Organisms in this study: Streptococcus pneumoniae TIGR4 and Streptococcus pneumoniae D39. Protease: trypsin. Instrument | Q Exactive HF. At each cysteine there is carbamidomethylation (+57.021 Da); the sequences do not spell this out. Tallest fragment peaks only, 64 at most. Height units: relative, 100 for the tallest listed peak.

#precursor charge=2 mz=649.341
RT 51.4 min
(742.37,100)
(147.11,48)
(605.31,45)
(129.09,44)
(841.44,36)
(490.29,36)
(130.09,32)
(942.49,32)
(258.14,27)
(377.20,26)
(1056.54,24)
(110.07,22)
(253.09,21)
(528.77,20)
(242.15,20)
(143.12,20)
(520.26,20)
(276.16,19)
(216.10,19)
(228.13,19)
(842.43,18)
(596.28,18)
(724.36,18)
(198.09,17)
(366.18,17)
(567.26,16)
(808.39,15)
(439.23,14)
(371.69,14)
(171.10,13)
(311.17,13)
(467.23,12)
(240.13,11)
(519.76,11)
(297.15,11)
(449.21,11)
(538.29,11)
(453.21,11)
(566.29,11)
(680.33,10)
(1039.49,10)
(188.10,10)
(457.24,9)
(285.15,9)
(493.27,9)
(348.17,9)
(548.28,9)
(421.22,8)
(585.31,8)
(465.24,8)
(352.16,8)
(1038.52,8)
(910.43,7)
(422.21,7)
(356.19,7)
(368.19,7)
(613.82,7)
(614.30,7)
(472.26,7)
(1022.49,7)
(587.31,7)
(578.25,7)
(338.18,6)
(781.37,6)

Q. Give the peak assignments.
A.
y1	147.11
y2	276.16
y3	377.20
y4	490.29
y5	605.31
y6	742.37
y6^2	371.69
y7	841.44
y7^2	421.22
y8	942.49
y9	1056.54
y9^2	528.77
y10^2	585.31
y11^2	613.82
b3	242.15
b4	356.19
b5	457.24
b8	808.39
y1-NH3	130.09
y2-H2O	258.14
y6-H2O	724.36
y9-H2O	1038.52
y9-H2O^2	519.76
y9-NH3^2	520.26
b4-H2O	338.18
b5-H2O	439.23
b6-H2O	538.29
NT-CO internal	188.10
NT-H2O internal	198.09
NT internal	216.10
IN internal	228.13
HD internal	253.09
GIN internal	285.15
VHD internal	352.16
HDL internal	366.18
TVHD internal	453.21
VHDL internal	465.24
imm. H	110.07

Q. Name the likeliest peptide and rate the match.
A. AGINTVHDLTEK, 99%

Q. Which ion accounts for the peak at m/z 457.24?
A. m/z 457.24 is labelled b5, which refers to the first 5 residues (AGINT), charge 1+.